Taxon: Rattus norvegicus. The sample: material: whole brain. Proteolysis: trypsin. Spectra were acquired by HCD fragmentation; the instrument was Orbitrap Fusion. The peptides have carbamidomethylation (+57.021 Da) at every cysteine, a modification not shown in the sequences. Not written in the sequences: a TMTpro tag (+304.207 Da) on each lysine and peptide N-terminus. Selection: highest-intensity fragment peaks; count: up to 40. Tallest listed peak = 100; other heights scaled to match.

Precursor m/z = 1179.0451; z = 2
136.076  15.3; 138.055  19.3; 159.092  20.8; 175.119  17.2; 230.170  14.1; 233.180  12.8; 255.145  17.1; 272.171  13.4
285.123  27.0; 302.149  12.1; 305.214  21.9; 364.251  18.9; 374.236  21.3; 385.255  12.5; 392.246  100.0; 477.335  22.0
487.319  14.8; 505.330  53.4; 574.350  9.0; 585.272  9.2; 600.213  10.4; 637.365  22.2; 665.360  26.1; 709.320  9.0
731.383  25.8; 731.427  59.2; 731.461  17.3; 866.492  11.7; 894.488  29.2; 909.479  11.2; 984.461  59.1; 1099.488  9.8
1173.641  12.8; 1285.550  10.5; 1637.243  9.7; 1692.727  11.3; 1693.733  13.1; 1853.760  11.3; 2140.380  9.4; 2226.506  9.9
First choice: SLCPFYGEDFYCEIPR 0.99
Molecular formula: C101[13C]7H154N22[15N]2O31S2
Calculated mass: 2356.0829 Da
Mass error: -3.1 ppm
Matched intensity: 58%
Cleavages seen: 10 of 15
Residues the ladder does not order: P4-F5, G7-E8, F10-E13
Peaks accounted for: Imm-Y at 136.076; y1 at 175.119; y2-NH3 at 255.145; y2 at 272.171; intact tag at 305.214; a1 at 364.251; y3 at 385.255; b1 at 392.246; a2 at 477.335; b2-H2O at 487.319; b2 at 505.330; internal-FYCE at 600.213; a3 at 637.365; b3 at 665.360; b5 at 909.479; y7 at 984.461; y8 at 1099.488; y10 at 1285.550; y13 at 1692.727; y13 M+1 at 1693.733